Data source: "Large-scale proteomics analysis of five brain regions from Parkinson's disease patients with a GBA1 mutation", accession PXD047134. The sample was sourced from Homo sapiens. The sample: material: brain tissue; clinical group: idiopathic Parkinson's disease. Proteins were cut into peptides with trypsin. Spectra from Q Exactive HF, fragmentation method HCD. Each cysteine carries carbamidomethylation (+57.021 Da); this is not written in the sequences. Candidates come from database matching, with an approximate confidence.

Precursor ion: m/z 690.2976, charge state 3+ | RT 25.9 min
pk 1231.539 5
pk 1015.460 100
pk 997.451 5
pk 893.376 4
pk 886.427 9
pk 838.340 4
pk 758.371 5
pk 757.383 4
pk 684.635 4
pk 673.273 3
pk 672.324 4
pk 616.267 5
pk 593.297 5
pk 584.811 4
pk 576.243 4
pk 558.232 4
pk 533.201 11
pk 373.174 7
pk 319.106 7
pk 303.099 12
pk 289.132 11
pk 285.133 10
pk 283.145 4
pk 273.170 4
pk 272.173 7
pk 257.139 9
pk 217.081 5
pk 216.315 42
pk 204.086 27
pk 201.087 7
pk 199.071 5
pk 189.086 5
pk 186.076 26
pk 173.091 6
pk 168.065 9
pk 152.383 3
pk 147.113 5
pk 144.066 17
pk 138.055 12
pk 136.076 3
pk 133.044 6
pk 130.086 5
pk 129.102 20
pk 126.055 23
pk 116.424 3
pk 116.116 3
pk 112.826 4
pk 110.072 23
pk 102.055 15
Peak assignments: 1015.46: y8 | 110.07: imm(H) | 129.10: y1-H2O | 102.06: imm(E) | 285.13: b2 | 886.43: y7 | 257.14: a2 | 997.45: y8-H2O | 1231.54: y10 | 147.11: y1 | 130.09: y1-NH3 | 616.27: y10++ | 757.38: y6 | 838.34: b7 | 136.08: imm(Y)
Proposed peptide: HFYSSSESEEEEESHKK, 90%
Modified residues: none
Chemical formula: C87H125N23O36
Theoretical neutral mass: 2067.8658 Da
Precursor error: +2.5 ppm
Intensity explained: 42%
Backbone bonds with an ion: 6 of 16
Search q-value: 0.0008
Protein's organism: Homo sapiens
Precursor neutral mass: 2067.871 Da
Residues the ladder does not order: H1-F2, Y3-E7, S8-E9, E12-K16